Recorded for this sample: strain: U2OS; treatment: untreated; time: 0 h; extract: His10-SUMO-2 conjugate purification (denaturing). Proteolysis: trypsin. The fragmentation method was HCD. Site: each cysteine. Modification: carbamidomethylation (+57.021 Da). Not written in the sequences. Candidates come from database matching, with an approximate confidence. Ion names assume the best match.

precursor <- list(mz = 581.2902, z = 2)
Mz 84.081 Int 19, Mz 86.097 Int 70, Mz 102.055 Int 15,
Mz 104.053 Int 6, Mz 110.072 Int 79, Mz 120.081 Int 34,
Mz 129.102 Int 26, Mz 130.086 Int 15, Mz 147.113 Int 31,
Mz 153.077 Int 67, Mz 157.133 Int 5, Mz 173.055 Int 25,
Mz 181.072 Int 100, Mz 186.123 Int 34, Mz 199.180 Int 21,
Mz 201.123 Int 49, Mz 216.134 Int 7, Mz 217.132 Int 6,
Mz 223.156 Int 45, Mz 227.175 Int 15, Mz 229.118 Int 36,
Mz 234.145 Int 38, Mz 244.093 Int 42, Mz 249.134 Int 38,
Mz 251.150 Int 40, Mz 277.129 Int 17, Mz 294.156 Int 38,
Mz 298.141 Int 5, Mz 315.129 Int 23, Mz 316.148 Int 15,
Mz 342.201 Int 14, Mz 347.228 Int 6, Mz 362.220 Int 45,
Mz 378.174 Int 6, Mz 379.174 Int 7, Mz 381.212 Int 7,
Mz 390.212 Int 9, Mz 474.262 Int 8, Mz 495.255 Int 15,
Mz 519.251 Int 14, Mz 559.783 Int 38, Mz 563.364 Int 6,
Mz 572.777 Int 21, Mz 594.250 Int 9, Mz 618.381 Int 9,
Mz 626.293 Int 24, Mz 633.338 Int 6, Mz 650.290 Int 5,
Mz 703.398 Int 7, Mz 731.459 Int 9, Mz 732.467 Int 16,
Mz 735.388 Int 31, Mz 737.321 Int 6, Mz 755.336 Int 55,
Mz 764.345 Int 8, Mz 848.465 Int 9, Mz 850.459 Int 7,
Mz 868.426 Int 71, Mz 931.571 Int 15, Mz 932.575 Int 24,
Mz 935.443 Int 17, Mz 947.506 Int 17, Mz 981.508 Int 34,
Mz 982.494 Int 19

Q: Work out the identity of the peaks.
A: 147.113 = y1; 234.145 = y2; 381.212 = y3; 495.255 = y4; 626.293 = y5; 755.336 = y6; 378.174 = y6++; 868.426 = y7; 981.508 = y8; 181.072 = b1; 294.156 = b2; 129.102 = y1-H2O; 130.086 = y1-NH3; 216.134 = y2-H2O; 737.321 = y6-H2O; 764.345 = b6-NH3; 153.077 = a1; 572.777 = parent-NH3++; 199.180 = internal IL-CO; 227.175 = internal IL; 84.081 = imm K-NH3; 86.097 = imm L/I; 102.055 = imm E; 104.053 = imm M; 110.072 = imm H; 120.081 = imm F

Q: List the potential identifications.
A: (carb)-HILEMNFSK [high]

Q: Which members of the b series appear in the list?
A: b1 and b2.

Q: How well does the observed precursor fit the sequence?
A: Compared with the calculated m/z (581.2897), the error amounts to +0.9 ppm.

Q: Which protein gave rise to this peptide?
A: Protein Wiz (WIZ, O95785), residues 1622 to 1630.

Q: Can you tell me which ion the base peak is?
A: The peak at m/z 181.072 is the ion b1, which here means the first residue (H), charge 1+.